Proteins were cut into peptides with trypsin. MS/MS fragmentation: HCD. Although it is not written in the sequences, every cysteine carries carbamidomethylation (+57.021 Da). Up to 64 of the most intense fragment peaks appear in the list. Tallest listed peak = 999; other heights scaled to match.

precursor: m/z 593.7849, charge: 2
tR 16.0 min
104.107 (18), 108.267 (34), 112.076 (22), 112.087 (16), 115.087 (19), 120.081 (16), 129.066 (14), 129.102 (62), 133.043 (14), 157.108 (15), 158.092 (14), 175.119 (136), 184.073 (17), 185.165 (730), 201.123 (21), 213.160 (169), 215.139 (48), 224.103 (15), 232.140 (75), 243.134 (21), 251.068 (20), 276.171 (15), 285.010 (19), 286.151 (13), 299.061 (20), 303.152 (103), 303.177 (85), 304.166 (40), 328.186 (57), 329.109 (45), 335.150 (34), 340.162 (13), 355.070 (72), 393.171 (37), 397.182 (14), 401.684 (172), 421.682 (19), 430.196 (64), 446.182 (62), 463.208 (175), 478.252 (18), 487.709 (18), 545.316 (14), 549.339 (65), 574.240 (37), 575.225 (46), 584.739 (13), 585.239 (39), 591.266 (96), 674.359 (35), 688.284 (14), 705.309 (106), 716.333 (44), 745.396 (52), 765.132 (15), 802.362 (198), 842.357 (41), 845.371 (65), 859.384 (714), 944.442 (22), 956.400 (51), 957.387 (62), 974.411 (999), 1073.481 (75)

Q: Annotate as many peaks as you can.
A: y1+ = 175.119; y2+ = 232.140; y3+ = 303.177; y4+ = 463.208; y5+ = 591.266; y6+ = 705.309; y7+ = 802.362; y7++ = 401.684; y8+ = 859.384; y8++ = 430.196; y9+ = 974.411; y9++ = 487.709; y10+ = 1073.481; b2+ = 213.160; b3+ = 328.186; y1-H2O+ = 157.108; y1-NH3+ = 158.092; y3-NH3+ = 286.151; y4-NH3+ = 446.182; y5-NH3+ = 574.240; y6-NH3+ = 688.284; y7-NH3++ = 393.171; y8-NH3+ = 842.357; y8-NH3++ = 421.682; y9-H2O+ = 956.400; y9-NH3+ = 957.387; a2+ = 185.165; internal AG = 129.066; internal PNQ = 340.162; internal GPNQ = 397.182; imm R-NH3 = 112.087; imm C(cam) = 133.043

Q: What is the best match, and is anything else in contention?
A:
1. LVDGPNQCAGR (firm, 99%)